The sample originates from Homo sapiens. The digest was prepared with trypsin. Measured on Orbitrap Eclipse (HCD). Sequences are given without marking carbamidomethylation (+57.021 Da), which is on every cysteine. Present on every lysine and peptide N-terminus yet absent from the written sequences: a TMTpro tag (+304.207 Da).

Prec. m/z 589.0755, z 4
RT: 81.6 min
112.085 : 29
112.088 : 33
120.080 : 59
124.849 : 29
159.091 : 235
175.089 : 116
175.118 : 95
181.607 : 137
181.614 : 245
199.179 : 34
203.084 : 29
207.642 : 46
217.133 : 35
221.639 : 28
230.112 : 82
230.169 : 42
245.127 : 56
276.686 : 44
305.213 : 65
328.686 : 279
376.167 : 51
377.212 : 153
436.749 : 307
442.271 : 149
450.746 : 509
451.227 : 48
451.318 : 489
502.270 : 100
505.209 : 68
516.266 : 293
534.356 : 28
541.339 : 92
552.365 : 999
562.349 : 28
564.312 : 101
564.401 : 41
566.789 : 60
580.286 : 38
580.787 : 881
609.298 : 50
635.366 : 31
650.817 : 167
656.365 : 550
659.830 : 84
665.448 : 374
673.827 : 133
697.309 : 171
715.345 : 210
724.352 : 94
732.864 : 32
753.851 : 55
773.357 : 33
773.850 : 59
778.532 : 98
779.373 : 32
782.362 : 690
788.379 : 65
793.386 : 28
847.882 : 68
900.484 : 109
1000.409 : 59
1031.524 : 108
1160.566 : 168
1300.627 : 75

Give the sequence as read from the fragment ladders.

The precursor is at m/z 589.0755, its charge is 4+, and its neutral mass is 2352.273 Da.

y series | from C-terminus | start H2O + H+ (19.018):
y1 451.318: +432.300 = K(+304.21)
y2 552.365: +101.047 = T
y3 665.448: +113.083 = L/I
y4 778.532: +113.084 = L/I
Last y ion to whole peptide (MH+): 1574.75 = a gap of unknown composition

b ladder, starting at 1.007 for a proton, read from the N-terminus:
b1 442.271: +441.264 = H with the terminal +304.21
b2 541.339: +99.068 = V
b3 656.365: +115.026 = D
b5 900.484: +244.119 = maybe F + P, or L/I + M; order not shown
b6 1031.524: +131.040 = M
b7 1160.566: +129.042 = E

The complement of y 778.532 lies 415.19 from b 1160.566: a gap of unknown composition

The steps fix HVD[244.119]ME[415.19]LLTK, where a mass stands for residues that they leave open. L is written for L/I.

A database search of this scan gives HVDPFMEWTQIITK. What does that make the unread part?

The gap of 244.119 is PF, calculated 244.121.
The gap of 415.19 is WTQ, calculated 415.186.
The whole peptide comes to 2352.280 Da, against 2352.273 measured.

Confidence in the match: near certain, 99%
Annotated peaks:
ion	m/z
imm F	120.080
imm W	159.091
int. PF-28	217.133
b1(2+)	221.639
int. TQ	230.112
int. PF	245.127
y2(2+)	276.686
cleaved tag	305.213
b3(2+)	328.686
int. PFM	376.167
b4(2+)	377.212
b1	442.271
b5(2+)	450.746
y1	451.318
int. PFME	505.209
b6(2+)	516.266
y2-18	534.356
b2	541.339
y2	552.365
b7(2+)	580.787
b3	656.365
y3	665.448
b8(2+)	673.827
b9-18(2+)	715.345
b9(2+)	724.352
y4	778.532
b10-18(2+)	779.373
b10(2+)	788.379
b5	900.484
b6	1031.524
b7	1160.566